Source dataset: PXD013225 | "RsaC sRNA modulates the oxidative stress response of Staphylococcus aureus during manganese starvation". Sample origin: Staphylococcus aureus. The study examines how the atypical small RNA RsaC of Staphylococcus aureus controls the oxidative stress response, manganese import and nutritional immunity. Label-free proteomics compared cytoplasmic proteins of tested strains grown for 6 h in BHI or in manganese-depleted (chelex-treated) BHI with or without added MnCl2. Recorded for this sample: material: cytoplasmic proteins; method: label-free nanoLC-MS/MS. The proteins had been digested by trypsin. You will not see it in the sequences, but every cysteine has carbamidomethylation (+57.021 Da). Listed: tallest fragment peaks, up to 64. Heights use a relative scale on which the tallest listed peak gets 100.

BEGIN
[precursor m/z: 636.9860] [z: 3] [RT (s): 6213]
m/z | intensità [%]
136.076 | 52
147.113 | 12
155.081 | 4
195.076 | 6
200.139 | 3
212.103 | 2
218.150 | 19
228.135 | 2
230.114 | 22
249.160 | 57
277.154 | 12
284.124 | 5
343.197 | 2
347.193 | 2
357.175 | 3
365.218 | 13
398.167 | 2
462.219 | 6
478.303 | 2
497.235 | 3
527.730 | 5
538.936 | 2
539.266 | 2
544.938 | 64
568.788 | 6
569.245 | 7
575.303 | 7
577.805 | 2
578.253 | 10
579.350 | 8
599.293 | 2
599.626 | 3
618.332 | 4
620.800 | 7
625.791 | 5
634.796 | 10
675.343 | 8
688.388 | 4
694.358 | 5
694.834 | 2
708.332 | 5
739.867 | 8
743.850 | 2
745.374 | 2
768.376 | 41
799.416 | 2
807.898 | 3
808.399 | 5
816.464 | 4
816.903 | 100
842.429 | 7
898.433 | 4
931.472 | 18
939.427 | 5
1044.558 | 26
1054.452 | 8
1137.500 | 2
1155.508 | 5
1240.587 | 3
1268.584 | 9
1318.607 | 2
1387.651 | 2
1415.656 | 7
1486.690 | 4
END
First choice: IYPGENVGRGGDDTLFAK, 99%
Calculated monoisotopic mass: 1907.9377 Da | Error: -0.8 ppm | Explained intensity: 66% | Bonds covered: 11 of 17 | Protein match: Large ribosomal subunit protein bL27 (rpmA, Q931Q3) | Position in protein: 53-70 | Taxon: Staphylococcus aureus | Observed mass: 1907.936 Da | Residues whose order the peaks leave open: N6-V7, G8-D13
Peak assignments:
136.076: imm Y
147.113: y1
155.081: int PG
200.139: y2-H2O
218.150: y2
249.160: a2
277.154: b2
284.124: int PGE
365.218: y3
398.167: int PGEN
478.303: y4
497.235: int PGENV
544.938: y16(3+)
568.788: y11(2+)
579.350: y5
599.293: y17(3+)
599.626: y17(3+) M+1
675.343: y13(2+)
739.867: y14(2+)
768.376: y15(2+)
807.898: y16-H2O(2+)
808.399: y16-H2O(2+) M+1
816.903: y16(2+)
898.433: y17(2+)